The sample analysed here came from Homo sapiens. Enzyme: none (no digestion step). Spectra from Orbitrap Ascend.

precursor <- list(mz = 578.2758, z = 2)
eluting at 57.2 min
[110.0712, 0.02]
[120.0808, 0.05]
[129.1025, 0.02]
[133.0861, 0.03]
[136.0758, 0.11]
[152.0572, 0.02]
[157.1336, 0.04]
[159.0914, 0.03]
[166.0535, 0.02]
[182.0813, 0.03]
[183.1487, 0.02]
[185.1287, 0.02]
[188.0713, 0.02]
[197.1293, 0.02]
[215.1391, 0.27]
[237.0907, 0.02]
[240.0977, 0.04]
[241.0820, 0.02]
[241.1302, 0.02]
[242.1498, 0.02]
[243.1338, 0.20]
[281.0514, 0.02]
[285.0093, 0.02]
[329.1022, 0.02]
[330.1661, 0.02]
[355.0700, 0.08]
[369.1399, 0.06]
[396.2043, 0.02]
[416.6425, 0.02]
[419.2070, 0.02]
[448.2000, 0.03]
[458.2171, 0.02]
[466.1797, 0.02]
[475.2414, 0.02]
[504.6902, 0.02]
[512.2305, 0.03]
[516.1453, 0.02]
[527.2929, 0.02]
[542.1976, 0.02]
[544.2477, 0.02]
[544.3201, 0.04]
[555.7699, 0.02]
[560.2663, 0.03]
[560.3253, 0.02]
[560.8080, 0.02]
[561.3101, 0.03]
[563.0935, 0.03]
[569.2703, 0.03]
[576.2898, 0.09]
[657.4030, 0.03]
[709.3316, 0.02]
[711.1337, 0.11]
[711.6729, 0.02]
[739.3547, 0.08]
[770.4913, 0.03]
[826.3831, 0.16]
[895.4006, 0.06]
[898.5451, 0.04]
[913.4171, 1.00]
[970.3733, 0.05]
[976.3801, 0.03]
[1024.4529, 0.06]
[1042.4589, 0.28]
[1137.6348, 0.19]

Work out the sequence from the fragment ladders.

The 2+ precursor ion, m/z 578.2758, has neutral mass 1154.537 Da.

y ladder, starting at 19.018 for water plus a proton, read from the C-terminus:
y? 475.2414: +456.2236 = a gap, left open
y? 576.2898: +101.0484 = T
y? 739.3547: +163.0649 = Y
y? 826.3831: +87.0284 = S
y? 913.4171: +87.0340 = S
y? 1042.4589: +129.0418 = E
Going from the last y ion to the whole peptide (MH+): 113.09 = L/I

b series, read from the N-terminus, beginning at a proton (1.007):
b2 243.1338: +242.1265 = a gap that could be E + L/I, or K + N
b3 330.1661: +87.0323 = S

These singly charged ions give only part of the sequence: LESSYT[456.2236 Da]. Mass does not tell L from I, so L stands for either.

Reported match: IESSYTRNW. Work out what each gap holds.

456.2236 Da is RNW, whose residues add up to 456.223.
Calculated mass 1154.536 Da; observed 1154.537 Da.

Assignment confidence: firm
Matched peaks: 136.0758 is imm Y, 159.0914 is imm W, 215.1391 is a2, 243.1338 is b2, 330.1661 is b3, 419.2070 is b7 2+, 458.2171 is y3-NH3, 475.2414 is y3, 569.2703 is prec-H2O 2+, 576.2898 is y4, 739.3547 is y5, 826.3831 is y6, 895.4006 is y7-H2O, 913.4171 is y7, 1024.4529 is y8-H2O, 1042.4589 is y8